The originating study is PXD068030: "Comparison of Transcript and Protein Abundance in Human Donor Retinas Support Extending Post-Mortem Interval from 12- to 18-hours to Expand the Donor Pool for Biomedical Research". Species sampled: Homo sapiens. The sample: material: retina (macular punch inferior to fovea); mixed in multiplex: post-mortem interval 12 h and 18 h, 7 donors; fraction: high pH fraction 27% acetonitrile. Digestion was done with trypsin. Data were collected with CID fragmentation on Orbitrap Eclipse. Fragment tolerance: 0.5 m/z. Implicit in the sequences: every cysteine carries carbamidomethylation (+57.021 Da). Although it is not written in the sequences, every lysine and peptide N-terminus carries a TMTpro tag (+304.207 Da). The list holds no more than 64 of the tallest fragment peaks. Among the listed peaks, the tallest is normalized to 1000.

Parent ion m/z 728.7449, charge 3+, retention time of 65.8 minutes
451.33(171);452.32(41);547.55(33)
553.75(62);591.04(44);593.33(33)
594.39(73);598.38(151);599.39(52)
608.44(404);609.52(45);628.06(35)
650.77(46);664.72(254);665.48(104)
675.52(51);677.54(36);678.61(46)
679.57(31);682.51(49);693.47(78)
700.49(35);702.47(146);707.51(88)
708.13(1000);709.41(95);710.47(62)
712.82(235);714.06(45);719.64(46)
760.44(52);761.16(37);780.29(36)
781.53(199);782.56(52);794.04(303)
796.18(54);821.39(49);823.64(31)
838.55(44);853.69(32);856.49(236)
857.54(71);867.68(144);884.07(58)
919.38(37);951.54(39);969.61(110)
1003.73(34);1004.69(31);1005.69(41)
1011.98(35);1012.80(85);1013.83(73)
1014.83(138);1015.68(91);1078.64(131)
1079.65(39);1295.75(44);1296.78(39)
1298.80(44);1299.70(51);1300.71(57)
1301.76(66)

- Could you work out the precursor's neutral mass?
  That works out to 2183.213 Da: (m/z − 1.00728) × 3.

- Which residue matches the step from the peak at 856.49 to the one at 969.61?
  The spacing comes out at 113.12. That corresponds to leucine or isoleucine (L/I), residue mass 113.08.

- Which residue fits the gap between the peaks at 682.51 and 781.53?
  Measured gap 99.02 versus residue mass 99.07: a match to valine (V).

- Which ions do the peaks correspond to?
  y1 = 451.33, y2 = 598.38, y4 = 856.49, y5 = 969.61, y9^2 = 702.47, y12^2 = 884.07, b3 = 682.51, b4 = 781.53, b7 = 1078.64, b8^2 = 608.44, b9^2 = 664.72, b11^2 = 794.04, b12^2 = 867.68, y3-H2O = 709.41, y4-H2O = 838.55, y5-H2O = 951.54, y1 M+1 = 452.32, b4 M+1 = 782.56, y4 M+1 = 857.54, b7 M+1 = 1079.65

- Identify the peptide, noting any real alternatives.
  ITYVPAEHLEEFK
Confidence in the match: 0.99

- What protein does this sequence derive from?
  Multiple PDZ domain protein (MPDZ, O75970), residues 1086 to 1098.

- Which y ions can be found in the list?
  y1, y2, y4, y5, y9 and y12.

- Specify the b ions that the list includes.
  b3, b4, b7, b8, b9, b11 and b12.

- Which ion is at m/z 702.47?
  Identity of m/z 702.47: y9^2 - the last 9 residues (PAEHLEEFK), charge 2+.